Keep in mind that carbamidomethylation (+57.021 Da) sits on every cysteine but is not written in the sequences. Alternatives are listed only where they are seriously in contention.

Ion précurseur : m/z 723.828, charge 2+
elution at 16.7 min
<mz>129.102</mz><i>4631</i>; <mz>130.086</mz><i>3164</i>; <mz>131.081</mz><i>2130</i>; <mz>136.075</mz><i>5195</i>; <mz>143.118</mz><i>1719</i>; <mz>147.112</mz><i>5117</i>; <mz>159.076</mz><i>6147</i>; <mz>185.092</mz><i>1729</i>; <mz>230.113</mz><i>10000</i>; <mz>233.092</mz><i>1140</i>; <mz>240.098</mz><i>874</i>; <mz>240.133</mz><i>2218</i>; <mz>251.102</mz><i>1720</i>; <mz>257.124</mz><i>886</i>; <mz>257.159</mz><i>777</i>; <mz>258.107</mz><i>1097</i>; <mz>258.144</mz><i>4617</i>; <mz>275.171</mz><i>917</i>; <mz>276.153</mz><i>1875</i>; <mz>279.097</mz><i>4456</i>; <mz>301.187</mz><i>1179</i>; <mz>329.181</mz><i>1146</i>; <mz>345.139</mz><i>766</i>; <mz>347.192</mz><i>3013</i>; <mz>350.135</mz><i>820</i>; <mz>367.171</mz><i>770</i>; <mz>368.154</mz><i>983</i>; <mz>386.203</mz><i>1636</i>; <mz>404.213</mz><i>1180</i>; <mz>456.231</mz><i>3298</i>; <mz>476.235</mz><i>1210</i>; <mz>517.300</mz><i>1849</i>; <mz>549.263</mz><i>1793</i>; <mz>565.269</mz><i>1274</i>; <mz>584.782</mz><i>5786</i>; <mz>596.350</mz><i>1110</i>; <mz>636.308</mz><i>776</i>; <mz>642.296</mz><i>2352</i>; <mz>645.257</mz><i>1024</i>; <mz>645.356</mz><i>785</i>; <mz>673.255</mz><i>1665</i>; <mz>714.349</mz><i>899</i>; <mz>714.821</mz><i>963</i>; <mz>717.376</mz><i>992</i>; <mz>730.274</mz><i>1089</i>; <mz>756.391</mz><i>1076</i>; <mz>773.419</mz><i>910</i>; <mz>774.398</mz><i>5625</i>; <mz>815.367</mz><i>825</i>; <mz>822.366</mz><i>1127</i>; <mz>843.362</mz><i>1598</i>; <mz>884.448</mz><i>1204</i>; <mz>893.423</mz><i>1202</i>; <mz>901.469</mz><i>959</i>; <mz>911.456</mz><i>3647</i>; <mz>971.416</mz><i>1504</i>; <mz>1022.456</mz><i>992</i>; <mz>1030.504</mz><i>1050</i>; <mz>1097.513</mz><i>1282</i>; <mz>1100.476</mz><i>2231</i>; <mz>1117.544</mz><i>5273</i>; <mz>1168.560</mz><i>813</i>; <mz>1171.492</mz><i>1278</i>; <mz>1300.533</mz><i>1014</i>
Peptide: YDAGEHGLQEAEK (almost certain)
Molecular formula: C61H91N17O24
Calculated monoisotopic mass: 1445.6423 Da
Matched intensity: 65%
Cleavages seen: 11 of 12
Taxon: Homo sapiens
Observed mass: 1445.641 Da
Peak labels: 230.113: int. QE-CO | 584.782: y11++ | 774.398: y7 | 136.075: Imm-Y | 147.112: y1 | 129.102: y1-H2O | 258.144: y2-H2O | 279.097: b2 | 911.456: y8 | 456.231: y8++ | 130.086: y1-NH3 | 347.192: y3 | 642.296: y12++ | 276.153: y2 | 549.263: y10++ | 251.102: a2 | 673.255: b6 | 843.362: b8 | 971.416: b9 | 1097.513: y10 | 1171.492: b11 | 476.235: y4 | 329.181: y3-H2O | 258.107: int. QE | 730.274: b7 | 756.391: y7-H2O | 645.257: a6 | 1300.533: b12 | 717.376: y6 | 714.821: precursor-H2O++ | 240.098: int. QE-H2O | 815.367: a8 | 350.135: b3 | 1168.560: y11

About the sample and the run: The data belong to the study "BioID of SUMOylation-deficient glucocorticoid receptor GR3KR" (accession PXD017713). Sample origin: Homo sapiens. Sample details: strain: Flp-In 293 T-REx; material: cells; genotype: BirA*-GR3KR SUMOylation-deficient glucocorticoid receptor (K277,293,703R), tetracycline-inducible; treatment: dexamethasone; time: 6 h; extract: Strep-Tactin biotin pull-down. Protein digestion was performed with trypsin. Instrument used: LTQ Orbitrap Elite. Fragmentation used: HCD.